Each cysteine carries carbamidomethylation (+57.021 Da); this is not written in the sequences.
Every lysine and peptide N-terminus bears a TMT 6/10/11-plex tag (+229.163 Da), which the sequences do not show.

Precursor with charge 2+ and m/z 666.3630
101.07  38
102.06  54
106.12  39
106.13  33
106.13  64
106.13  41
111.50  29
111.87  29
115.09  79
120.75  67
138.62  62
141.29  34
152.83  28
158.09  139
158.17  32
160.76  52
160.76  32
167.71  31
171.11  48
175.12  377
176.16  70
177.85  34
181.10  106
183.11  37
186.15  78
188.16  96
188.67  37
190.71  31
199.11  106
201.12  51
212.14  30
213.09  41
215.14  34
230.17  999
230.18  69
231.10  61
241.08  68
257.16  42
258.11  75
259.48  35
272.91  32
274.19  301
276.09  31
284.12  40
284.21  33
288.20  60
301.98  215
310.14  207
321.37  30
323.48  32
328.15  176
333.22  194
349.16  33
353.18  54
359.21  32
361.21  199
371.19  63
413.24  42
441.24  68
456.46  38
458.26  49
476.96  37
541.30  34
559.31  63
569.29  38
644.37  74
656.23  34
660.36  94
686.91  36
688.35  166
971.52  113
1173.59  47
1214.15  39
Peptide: MPTELQEVR (near certain)
Modified residues: only the fixed ones | Molecular formula: C54[13C]4H99N14[15N]O18S | Precursor mass error: -0.2 ppm | Matched intensity: 58% | Cleavages seen: 6 of 8 | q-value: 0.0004 | Source protein: Probable DNA mismatch repair protein Msh6 (Msh6, Q9VUM0) | Protein positions: 641-649 | Neutral mass: 1330.711 Da | Order taken from the database: L5-E7
Identified fragments: 230.17 -> cleaved tag, 175.12 -> y1, 274.19 -> y2, 310.14 -> internal PTE-H2O, 361.21 -> b1, 333.22 -> a1, 328.15 -> internal PTE, 688.35 -> b4, 158.09 -> y1-NH3, 971.52 -> y8, 660.36 -> a4, 644.37 -> y5, 441.24 -> internal PTEL, 559.31 -> b3, 371.19 -> internal ELQ, 102.06 -> imm(E), 353.18 -> internal ELQ-H2O, 458.26 -> b2, 257.16 -> y2-NH3, 101.07 -> imm(Q), 569.29 -> internal PTELQ, 541.30 -> b3-H2O

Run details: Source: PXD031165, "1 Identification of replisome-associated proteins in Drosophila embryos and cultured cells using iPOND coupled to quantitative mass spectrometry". The sample was obtained from Drosophila melanogaster. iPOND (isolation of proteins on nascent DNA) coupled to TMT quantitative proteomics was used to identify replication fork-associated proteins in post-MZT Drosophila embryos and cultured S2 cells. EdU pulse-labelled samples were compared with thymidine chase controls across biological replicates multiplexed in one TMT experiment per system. Sample conditions: material: whole embryos; time: 3-5 h after egg laying (post-MZT); extract: iPOND streptavidin pull-down of EdU-labelled nascent chromatin; multiplexed conditions: EdU pulse and thymidine chase replicates. The enzyme used for digestion was trypsin. Fragment ions were generated by HCD.